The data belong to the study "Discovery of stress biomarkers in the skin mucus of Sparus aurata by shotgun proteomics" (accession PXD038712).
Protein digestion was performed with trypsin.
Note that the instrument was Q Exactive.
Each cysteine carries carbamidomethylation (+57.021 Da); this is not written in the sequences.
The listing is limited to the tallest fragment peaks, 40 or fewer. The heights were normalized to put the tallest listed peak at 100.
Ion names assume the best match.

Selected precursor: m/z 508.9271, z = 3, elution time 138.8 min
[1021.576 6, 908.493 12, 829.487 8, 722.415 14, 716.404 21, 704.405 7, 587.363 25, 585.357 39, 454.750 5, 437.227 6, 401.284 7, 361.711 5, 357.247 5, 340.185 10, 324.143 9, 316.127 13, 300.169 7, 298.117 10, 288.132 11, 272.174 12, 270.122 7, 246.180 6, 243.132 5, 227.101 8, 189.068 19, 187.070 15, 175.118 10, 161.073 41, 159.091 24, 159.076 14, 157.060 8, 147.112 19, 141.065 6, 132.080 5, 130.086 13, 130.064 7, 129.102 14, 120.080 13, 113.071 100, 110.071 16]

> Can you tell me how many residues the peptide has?
It has 12 residues.

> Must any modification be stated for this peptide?
Modifications to report: none.

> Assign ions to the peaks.
y1 +K: 147.112
y2 +V: 246.180
y5 +PEI: 585.357
y6 +H: 722.415
y6++: 361.711
y7 +W: 908.493
y7++: 454.750
y8 +L: 1021.576
b2 +GM: 189.068
y1-H2O: 129.102
y1-NH3: 130.086
y6-H2O: 704.405
a2: 161.073
int. PEI: 340.185
int. LWH: 437.227
immonium H: 110.071
immonium W: 159.091

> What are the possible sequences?
* GMEWLWHPEIVK	99%

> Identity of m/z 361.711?
The ion observed at m/z 361.711 is y6++. It represents the last 6 residues (HPEIVK), charge 2+.

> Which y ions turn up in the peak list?
y1, y2, y5, y6, y7 and y8.